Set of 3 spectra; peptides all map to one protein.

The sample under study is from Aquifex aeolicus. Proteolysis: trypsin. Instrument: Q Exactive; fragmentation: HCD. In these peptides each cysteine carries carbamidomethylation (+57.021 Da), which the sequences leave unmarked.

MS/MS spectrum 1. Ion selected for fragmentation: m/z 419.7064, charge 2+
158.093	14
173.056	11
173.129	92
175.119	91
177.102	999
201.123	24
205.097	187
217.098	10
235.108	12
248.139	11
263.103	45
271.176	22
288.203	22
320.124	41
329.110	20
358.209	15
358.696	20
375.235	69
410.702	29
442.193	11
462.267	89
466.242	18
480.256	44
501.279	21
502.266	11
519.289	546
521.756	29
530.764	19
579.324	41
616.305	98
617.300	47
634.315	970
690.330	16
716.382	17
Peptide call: GFDGSSIR
Chance of being right: 0.99
Annotation: {"y1-NH3+": 158.093, "internal DG": 173.056, "internal SI-CO": 173.129, "y1+": 175.119, "a2+": 177.102, "internal SI": 201.123, "b2+": 205.097, "internal FD-CO": 235.108, "internal FD": 263.103, "y2-NH3+": 271.176, "y2+": 288.203, "b3+": 320.124, "y3-NH3+": 358.209, "y3+": 375.235, "precursor-H2O++": 410.702, "y4+": 462.267, "y5-H2O+": 501.279, "y5-NH3+": 502.266, "y5+": 519.289, "y6-H2O+": 616.305, "y6+": 634.315}

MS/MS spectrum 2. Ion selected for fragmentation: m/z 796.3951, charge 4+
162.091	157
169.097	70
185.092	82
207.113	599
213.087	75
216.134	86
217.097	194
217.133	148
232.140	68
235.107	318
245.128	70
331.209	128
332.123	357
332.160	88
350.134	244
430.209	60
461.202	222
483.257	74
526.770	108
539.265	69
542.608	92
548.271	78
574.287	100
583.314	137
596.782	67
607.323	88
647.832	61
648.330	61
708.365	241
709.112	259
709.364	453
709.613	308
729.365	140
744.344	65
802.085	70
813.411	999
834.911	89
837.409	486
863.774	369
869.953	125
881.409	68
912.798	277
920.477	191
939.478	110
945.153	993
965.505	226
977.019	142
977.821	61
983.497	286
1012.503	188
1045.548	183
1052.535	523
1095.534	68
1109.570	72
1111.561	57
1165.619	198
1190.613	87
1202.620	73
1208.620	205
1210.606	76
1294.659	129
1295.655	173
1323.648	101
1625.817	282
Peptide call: FSDPFGQWQHLTIPAYEISKETFEVGR
Chance of being right: 0.99
Annotation: {"internal PA": 169.097, "internal DP-CO": 185.092, "a2+": 207.113, "internal DP": 213.087, "internal SK": 216.134, "b2-H2O+": 217.097, "internal PF-CO": 217.133, "y2+": 232.140, "b2+": 235.107, "internal PF": 245.128, "y3+": 331.209, "b3-H2O+": 332.123, "internal PAY": 332.160, "b3+": 350.134, "internal PFGQ": 430.209, "internal PAYE": 461.202, "y8++": 483.257, "y9++": 526.770, "y14+++": 542.608, "internal PAYEI": 574.287, "y10++": 583.314, "y5+": 607.323, "y11++": 647.832, "y11++ isotope": 648.330, "y6+": 708.365, "y24++++": 709.112, "y24++++ isotope": 709.364, "y24++++ 2nd isotope": 709.613, "y12++": 729.365, "internal PFGQWQ": 744.344, "y20+++": 802.085, "y14++": 813.411, "y7+": 837.409, "y22+++": 863.774, "y15++": 869.953, "y23+++": 912.798, "y16++": 920.477, "y24+++": 945.153, "y8+": 965.505, "y17++": 977.019, "y25+++": 983.497, "y26+++": 1012.503, "y18++": 1045.548, "y9+": 1052.535, "y19++": 1109.570, "y10+": 1165.619, "y20++": 1202.620, "y11+": 1294.659, "y11+ isotope": 1295.655, "y14+": 1625.817}

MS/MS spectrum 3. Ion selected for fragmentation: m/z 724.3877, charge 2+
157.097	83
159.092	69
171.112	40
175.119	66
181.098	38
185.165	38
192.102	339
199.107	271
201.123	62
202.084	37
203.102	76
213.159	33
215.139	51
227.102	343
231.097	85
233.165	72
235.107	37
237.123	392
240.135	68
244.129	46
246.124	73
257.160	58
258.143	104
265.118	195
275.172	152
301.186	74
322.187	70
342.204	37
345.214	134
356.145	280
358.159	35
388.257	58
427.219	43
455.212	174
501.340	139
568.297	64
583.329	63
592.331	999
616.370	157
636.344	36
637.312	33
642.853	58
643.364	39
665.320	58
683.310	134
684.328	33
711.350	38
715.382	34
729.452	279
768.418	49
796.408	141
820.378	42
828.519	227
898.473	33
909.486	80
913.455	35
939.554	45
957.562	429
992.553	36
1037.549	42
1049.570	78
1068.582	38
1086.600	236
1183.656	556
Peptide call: YTPEEVLDLIQK
Chance of being right: 0.99
Annotation: {"internal TP-CO": 171.112, "internal TP-H2O": 181.098, "internal VL-CO": 185.165, "internal TP": 199.107, "internal VL": 213.159, "internal PE": 227.102, "a2+": 237.123, "y2-H2O+": 257.160, "y2-NH3+": 258.143, "b2+": 265.118, "y2+": 275.172, "internal EVL": 342.204, "internal PEE": 356.145, "internal EEV": 358.159, "y3+": 388.257, "internal PEEV": 455.212, "y4+": 501.340, "internal PEEVL": 568.297, "y10-H2O++": 583.329, "y10++": 592.331, "y5+": 616.370, "y11++": 642.853, "precursor-H2O++": 715.382, "y6+": 729.452, "y7+": 828.519, "y8-H2O+": 939.554, "y8+": 957.562, "y9+": 1086.600, "y10+": 1183.656}

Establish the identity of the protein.
Glutamine synthetase (glnA, O66514).

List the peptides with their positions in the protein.
YTPEEVLDLIQK (4-15), FSDPFGQWQHLTIPAYEISKETFEVGR (25-51), GFDGSSIR (52-59).

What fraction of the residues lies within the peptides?
The sequence coverage is 47 of 469 residues, equal to 10%.